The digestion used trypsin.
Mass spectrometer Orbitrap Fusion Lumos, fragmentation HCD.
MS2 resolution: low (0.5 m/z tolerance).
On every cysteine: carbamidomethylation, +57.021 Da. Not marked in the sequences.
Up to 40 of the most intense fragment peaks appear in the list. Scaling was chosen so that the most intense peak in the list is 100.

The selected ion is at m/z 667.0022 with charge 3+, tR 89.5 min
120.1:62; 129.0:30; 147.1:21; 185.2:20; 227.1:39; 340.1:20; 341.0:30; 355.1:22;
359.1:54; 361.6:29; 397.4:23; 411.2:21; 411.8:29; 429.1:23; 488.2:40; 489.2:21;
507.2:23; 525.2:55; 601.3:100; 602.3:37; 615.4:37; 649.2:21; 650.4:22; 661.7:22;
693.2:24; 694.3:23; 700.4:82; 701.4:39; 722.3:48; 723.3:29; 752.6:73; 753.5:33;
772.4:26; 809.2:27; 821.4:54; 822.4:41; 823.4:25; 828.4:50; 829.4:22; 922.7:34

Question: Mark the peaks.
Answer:
* 359.1 = y3
* 488.2 = y4
* 601.3 = y5
* 700.4 = y6
* 828.4 = y7
* 525.2 = b5
* 693.2 = b7
* 411.8 = b8++
* 650.4 = b12++
* 507.2 = b5-H2O
* 120.1 = immonium F
* 602.3 = y5 M+1
* 701.4 = y6 M+1
* 829.4 = y7 M+1

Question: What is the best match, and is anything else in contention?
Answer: HTGQTPAESDFQVLEIAR
Estimated probability: 0.99